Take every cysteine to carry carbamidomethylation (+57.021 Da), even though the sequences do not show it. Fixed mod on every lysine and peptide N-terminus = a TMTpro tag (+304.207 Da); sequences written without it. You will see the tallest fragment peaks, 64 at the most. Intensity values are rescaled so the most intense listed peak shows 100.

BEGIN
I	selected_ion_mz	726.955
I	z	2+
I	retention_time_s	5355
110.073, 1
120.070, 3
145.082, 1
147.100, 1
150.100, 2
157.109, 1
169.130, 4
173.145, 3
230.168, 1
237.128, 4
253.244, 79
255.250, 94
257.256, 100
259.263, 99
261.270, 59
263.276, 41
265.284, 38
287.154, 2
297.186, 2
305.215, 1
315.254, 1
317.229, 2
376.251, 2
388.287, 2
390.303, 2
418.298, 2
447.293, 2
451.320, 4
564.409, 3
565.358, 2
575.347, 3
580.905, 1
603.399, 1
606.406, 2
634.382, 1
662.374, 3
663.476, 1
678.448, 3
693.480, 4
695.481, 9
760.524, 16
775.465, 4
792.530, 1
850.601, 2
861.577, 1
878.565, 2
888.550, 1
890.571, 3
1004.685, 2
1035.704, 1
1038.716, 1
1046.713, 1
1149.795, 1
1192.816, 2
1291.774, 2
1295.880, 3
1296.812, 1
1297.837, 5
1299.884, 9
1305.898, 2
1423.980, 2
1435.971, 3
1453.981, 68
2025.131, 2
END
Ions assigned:
- 305.22: whole tag
- 376.25: b1
- 447.29: b2
- 451.32: y1
- 565.36: y2
- 575.35: b3
- 634.38: a4
- 662.37: b4
- 678.45: y3
- 775.47: b5
- 878.57: y5
- 888.55: b6
Proposed peptides:
1. AAQSLLNK	90%
Mods: only the fixed ones; Elemental formula: C52[13C]14H115N13[15N]4O18; Calculated mass: 1451.8957 Da; Intensity explained: 4%; Bonds covered: 7 of 7; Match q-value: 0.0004; Taxon: Cricetulus griseus; Neutral mass: 1451.895 Da

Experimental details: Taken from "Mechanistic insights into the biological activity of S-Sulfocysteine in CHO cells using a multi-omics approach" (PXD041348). The biological material was derived from Cricetulus griseus. Conditions of this sample: run type: fraction series; strain: CHO-K1 GS; material: cells; extract: tryptic peptides, high pH reversed-phase fraction; fraction: fraction 4. Protein cleavage by trypsin. Instrument = timsTOF Pro.